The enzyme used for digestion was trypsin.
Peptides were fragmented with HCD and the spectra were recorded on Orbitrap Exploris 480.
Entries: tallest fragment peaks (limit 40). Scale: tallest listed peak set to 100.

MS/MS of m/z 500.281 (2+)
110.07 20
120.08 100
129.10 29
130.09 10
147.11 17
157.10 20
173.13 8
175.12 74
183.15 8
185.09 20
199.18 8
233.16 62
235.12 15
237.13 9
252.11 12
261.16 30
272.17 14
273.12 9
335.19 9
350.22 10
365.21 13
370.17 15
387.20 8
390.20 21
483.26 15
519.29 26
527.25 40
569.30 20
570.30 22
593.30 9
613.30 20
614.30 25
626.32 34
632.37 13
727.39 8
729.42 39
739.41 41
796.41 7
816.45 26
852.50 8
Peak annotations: y1 +K (147.11), y3 +NE (390.20), y4 +H (527.25), y5 +V (626.32), y6 +I (739.41), y7 +L (852.50), b2 +FL (261.16), y1-H2O (129.10), y1-NH3 (130.09), a2 (233.16), internal-VH (237.13), internal-HN (252.11), internal-IVH (350.22), imm H (110.07), imm F (120.08)
Rank 1: FLIVHNEK
How sure: near certain
Mods: none
Matched intensity: 50%
Bonds covered: 6 of 7
Order taken from the database: N6-E7